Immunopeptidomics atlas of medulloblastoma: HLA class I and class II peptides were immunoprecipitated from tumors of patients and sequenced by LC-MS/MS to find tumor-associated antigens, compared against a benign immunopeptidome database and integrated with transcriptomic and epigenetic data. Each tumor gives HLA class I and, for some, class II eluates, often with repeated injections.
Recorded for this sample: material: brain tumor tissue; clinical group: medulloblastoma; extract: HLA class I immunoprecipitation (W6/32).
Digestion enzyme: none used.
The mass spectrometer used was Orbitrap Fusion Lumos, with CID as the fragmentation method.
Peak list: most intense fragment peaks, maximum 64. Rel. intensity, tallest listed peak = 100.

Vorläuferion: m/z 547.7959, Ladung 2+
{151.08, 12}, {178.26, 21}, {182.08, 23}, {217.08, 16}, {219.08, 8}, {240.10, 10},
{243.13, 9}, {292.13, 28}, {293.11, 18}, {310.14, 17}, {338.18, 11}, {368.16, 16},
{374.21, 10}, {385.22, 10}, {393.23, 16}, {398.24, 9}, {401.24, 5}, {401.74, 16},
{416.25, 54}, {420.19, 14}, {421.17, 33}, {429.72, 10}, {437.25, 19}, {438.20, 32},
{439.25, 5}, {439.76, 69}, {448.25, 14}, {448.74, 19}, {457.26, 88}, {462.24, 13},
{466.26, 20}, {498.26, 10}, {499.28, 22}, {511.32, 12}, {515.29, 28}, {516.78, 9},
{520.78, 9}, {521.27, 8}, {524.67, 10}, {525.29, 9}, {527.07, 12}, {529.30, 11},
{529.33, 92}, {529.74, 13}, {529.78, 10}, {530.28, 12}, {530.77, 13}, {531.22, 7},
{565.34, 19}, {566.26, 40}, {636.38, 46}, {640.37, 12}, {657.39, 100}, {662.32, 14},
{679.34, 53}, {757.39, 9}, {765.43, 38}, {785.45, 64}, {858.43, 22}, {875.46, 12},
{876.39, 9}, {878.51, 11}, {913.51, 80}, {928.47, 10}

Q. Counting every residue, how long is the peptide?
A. 9 residues.

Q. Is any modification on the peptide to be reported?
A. No.

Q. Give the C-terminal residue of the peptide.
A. Tyrosine (Y).

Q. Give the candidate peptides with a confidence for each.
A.
  KSTVLQQQY (secure, 99%)

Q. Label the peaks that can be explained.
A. 182.08: y1, 310.14: y2, 438.20: y3, 566.26: y4, 679.34: y5, 416.25: b4, 529.33: b5, 657.39: b6, 785.45: b7, 393.23: b7++, 913.51: b8, 457.26: b8++, 292.13: y2-H2O, 293.11: y2-NH3, 420.19: y3-H2O, 421.17: y3-NH3, 662.32: y5-NH3, 398.24: b4-H2O, 511.32: b5-H2O, 640.37: b6-NH3, 448.25: b8-H2O++, 448.74: b8-NH3++, 401.24: int STVL, 498.26: int LQQQ
Apparently also in the isolation window: SEIEAKVRY/2 at m/z 547.80, with 217.08: b2, 338.18: y2, 437.25: y3, 565.34: y4, 636.38: y5, 765.43: y6, 878.51: y7